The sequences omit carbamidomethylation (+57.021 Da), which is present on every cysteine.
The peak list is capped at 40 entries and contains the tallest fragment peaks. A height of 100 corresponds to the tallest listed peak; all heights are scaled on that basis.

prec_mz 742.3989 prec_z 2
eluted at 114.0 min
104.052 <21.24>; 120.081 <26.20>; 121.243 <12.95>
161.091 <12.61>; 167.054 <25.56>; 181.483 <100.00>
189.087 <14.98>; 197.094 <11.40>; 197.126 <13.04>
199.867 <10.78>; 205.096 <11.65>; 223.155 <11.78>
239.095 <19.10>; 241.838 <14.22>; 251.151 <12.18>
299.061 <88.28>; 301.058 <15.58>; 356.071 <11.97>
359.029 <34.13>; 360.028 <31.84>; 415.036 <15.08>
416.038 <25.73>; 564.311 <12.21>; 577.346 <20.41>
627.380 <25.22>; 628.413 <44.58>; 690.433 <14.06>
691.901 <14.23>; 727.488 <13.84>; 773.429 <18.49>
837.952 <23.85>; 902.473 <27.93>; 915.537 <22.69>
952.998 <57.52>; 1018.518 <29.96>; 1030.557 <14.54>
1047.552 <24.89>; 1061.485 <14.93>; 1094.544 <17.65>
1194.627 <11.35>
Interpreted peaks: 251.151 b2 +HL, 577.346 b5 +LNV, 690.433 b6 +I, 1047.552 b9 +NEN, 1194.627 b10 +F, 223.155 a2, 120.081 immonium F
Sequence: HLLNVINENFGTL - likely, 75%

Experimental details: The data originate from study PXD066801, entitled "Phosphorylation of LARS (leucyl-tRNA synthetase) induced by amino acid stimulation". Material from Homo sapiens was analysed. Sample details: strain: HEK293T; material: cells; genotype: overexpression of FLAG-tagged LARS; extract: anti-FLAG affinity purification, in-gel digest of LARS band. The protease here was trypsin. The mass spectrometer was Orbitrap Eclipse.